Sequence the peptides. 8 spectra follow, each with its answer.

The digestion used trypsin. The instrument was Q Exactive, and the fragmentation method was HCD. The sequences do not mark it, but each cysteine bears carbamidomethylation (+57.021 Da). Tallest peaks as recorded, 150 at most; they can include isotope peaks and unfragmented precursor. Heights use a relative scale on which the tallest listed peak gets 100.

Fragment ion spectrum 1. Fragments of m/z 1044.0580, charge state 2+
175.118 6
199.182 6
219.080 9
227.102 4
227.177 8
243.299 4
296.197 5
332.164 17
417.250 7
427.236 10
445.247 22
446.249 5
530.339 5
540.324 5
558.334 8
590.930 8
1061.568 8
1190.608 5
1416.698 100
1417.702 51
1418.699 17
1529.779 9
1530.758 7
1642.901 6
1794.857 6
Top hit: LISMLIPEEGSQILTASER
Estimated confidence: fairly high
Alternatives: -
Chemical formula: C90H155N23O31S
Matched intensity: 89%
Bond coverage: 7 of 18
Measured neutral mass: 2086.101 Da
Peak annotations:
y13	1416.698
y13+i	1417.702
b4	445.247
y13+2i	1418.699
int. ISM	332.164
b4-H2O	427.236
int. SM	219.080
y14	1529.779
y10	1061.568
b2	227.177
b5	558.334
y1	175.118
a2	199.182
a5	530.339
y11	1190.608
b5-H2O	540.324
b4+i	446.249
b3-H2O	296.197
int. PE	227.102

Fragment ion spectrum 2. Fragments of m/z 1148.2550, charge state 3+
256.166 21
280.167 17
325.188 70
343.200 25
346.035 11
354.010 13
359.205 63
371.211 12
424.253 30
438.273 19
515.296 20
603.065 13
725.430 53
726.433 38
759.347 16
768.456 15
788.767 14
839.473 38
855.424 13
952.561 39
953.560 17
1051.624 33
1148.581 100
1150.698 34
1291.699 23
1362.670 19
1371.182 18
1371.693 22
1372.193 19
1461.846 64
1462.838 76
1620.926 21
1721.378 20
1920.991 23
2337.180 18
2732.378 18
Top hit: GVVSVIM(+15.99)PVEDM(+15.99)PHDANGTPVDVVLNPLGVPSR
Estimated confidence: fairly high
Alternatives: -
Chemical formula: C149H244N40O49S2
Matched intensity: 67%
Bond coverage: 11 of 32
Measured neutral mass: 3441.743 Da
Peak annotations:
y14+i	1462.838
b4-H2O	325.188
y14	1461.846
y3	359.205
y7	725.430
y9	952.561
y8	839.473
y7+i	726.433
y11	1150.698
y10	1051.624
b5-H2O	424.253
b4	343.200
y26²⁺+i	1371.693
b3	256.166
y5	515.296
int. LNPL	438.273
y26-NH3²⁺	1362.670
y26²⁺+2i	1372.193
y26²⁺	1371.182
y9+i	953.560

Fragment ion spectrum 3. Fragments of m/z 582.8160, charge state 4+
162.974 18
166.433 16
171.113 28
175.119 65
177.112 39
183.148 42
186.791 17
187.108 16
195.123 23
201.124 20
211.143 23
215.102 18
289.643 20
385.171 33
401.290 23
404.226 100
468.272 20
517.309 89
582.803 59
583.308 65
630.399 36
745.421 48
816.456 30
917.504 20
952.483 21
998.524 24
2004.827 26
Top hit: GIFPLLDKVSDEPTADLLTQR
Estimated confidence: fairly high
Alternatives: -
Chemical formula: C104H170N26O34
Matched intensity: 56%
Bond coverage: 8 of 20
Measured neutral mass: 2327.235 Da
Peak annotations:
y3	404.226
y4	517.309
y1	175.119
y6	745.421
int. PL-CO	183.148
y5	630.399
int. PTAD	385.171
y7	816.456
b2	171.113
int. PL	211.143
y8	917.504
int. VS	187.108

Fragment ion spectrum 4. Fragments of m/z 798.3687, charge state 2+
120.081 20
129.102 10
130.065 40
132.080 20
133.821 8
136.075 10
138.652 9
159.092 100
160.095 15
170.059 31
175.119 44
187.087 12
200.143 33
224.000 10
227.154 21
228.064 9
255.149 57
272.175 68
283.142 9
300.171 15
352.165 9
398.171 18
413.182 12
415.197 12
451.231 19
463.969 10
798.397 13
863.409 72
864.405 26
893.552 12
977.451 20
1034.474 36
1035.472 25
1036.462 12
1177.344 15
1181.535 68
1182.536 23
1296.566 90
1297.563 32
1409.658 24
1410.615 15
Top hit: WLDFGNPWEFER
Estimated confidence: high
Alternatives: -
Chemical formula: C77H98N18O20
Matched intensity: 65%
Bond coverage: 8 of 11
Measured neutral mass: 1594.723 Da
Peak annotations:
imm W	159.092
y10	1296.566
y6	863.409
a2	272.175
y9	1181.535
y1	175.119
y8	1034.474
y10+i	1297.563
y6+i	864.405
y8+i	1035.472
y11	1409.658
y9+i	1182.536
y7	977.451
imm F	120.081
y3	451.231
imm W+i	160.095
b2	300.171
int. PWE	413.182
b3	415.197

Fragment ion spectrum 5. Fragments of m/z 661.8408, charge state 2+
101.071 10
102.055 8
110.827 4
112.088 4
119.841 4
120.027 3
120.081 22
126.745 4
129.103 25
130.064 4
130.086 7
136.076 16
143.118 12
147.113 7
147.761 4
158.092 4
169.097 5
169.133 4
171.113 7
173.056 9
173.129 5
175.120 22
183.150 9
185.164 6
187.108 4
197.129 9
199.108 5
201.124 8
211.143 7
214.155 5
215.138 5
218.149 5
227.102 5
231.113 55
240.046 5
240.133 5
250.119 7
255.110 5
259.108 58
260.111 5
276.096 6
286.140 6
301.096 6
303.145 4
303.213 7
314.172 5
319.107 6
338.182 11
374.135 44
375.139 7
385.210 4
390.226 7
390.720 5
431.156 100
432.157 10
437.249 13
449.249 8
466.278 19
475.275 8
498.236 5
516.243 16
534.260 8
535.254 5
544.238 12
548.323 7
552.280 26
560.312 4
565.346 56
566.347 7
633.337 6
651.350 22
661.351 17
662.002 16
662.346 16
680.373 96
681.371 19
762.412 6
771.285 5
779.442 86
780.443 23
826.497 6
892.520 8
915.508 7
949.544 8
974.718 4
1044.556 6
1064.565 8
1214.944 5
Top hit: (-17.03)-QFDGLVDVYRK
Estimated confidence: high
Alternatives: -
Chemical formula: C61H91N15O18
Matched intensity: 69%
Bond coverage: 9 of 10
Measured neutral mass: 1321.667 Da
Peak annotations:
b4	431.156
y5	680.373
y6	779.442
b2	259.108
y4	565.346
a2	231.113
b3	374.135
y1-H2O	129.103
y6+i	780.443
imm F	120.081
y5+i	681.371
y3	466.278
a5	516.243
imm Y	136.076
int. GL-CO	143.118
b5	544.238
b4+i	432.157
imm Q	101.071
int. DG	173.056
y9	1064.565
y8	949.544
y3-NH3	449.249
y8²⁺	475.275
y7	892.520
y4+i	566.347
int. GL	171.113
y1	147.113
b3+i	375.139
y6²⁺	390.226
y1-NH3	130.086
y2	303.213
y4-NH3	548.323
y6-NH3	762.412
int. DGL	286.140
b2+i	260.111
int. VDV	314.172
int. DGLV	385.210
imm R-NH3	112.088

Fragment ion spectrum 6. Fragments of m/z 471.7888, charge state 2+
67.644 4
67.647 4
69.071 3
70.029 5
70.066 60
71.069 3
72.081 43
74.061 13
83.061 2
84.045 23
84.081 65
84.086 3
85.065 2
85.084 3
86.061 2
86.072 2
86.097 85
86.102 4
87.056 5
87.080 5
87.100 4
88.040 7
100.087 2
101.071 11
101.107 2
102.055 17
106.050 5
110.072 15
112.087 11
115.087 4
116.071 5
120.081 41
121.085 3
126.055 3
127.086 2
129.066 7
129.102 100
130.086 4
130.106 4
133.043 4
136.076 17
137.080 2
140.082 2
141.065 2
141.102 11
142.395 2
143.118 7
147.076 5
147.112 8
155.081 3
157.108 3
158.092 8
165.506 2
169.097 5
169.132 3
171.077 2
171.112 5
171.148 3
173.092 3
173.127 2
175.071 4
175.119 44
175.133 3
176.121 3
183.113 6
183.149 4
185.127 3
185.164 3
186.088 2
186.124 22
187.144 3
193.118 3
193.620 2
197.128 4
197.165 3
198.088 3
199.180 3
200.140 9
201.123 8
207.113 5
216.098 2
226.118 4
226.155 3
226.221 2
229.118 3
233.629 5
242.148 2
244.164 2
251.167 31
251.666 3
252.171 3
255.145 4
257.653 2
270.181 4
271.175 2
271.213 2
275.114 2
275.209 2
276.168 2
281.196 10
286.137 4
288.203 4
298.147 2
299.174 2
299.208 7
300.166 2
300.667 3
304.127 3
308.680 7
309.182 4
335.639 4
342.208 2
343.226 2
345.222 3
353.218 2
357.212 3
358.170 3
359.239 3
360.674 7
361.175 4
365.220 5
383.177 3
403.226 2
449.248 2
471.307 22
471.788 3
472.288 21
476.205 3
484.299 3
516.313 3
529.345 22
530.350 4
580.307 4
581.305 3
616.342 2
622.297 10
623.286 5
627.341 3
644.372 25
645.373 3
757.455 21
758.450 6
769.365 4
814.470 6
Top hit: KGLQLLDR
Estimated confidence: high
Alternatives: -
Chemical formula: C41H75N13O12
Matched intensity: 32%
Bond coverage: 6 of 7
Measured neutral mass: 941.563 Da
Peak annotations:
imm L/I	86.097
imm K-NH3	84.081
y1	175.119
y5	644.372
imm Q-NH3	84.045
b2	186.124
y6	757.455
imm R-NH3	112.087
imm Q	101.071
b3-H2O	281.196
y1-NH3	158.092
b3	299.208
imm D	88.040
y7	814.470
b2-NH3	169.097
y4	516.313
prec²⁺	471.788
imm K-NH3+i	85.084
y5-NH3	627.341
y1-H2O	157.108
y1+i	176.121
y5+i	645.373
a1	101.107
a3	271.213
y3	403.226

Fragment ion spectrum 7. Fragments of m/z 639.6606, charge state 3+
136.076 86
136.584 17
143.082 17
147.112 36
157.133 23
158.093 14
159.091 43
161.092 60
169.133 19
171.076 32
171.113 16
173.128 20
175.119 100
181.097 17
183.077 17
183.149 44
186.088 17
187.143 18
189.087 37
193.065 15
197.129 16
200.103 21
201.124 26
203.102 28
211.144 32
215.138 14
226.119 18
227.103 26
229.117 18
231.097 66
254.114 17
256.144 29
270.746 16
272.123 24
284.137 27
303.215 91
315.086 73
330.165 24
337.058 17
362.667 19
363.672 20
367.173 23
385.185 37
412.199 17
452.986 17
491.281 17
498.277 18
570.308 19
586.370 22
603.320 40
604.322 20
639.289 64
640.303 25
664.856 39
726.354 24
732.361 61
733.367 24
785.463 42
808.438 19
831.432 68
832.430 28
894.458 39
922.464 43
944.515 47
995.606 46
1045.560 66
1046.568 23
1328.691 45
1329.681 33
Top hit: TSTEVAPWTLVEANDKR
Estimated confidence: high
Alternatives: -
Chemical formula: C83H133N23O29
Matched intensity: 42%
Bond coverage: 9 of 16
Measured neutral mass: 1915.960 Da
Peak annotations:
y1	175.119
y2	303.215
y7	831.432
y9	1045.560
y6	732.361
a2	161.092
y8	944.515
y11	1328.691
imm W	159.091
y5	603.320
y11²⁺	664.856
b2	189.087
int. PWT	385.185
b2-H2O	171.076
y7+i	832.430
int. TEV	330.165
b3-H2O	272.123
y6+i	733.367
y9+i	1046.568
int. PWT-H2O	367.173
y5+i	604.322
y1-NH3	158.093

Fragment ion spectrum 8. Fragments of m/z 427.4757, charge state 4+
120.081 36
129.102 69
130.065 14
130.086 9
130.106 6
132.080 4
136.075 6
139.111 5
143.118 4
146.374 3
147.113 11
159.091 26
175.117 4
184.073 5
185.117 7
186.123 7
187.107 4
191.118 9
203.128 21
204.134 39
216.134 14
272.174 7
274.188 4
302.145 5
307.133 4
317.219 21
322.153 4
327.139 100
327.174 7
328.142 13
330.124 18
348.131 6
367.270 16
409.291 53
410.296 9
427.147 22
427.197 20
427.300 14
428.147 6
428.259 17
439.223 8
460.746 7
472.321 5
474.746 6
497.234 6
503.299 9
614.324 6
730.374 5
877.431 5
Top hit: SKEDAKAFAQQWLGK
Estimated confidence: high
Alternatives: -
Chemical formula: C77H119N21O23
Matched intensity: 39%
Bond coverage: 8 of 14
Measured neutral mass: 1705.874 Da
Peak annotations:
y1-H2O	129.102
y2	204.134
imm F	120.081
imm W	159.091
y3	317.219
b2	216.134
y1	147.113
y1-NH3	130.086
y4	503.299
b8²⁺	439.223
y2-H2O	186.123
b9²⁺	474.746
y1-H2O+i	130.106
y5-NH3	614.324
b7	730.374
y2-NH3	187.107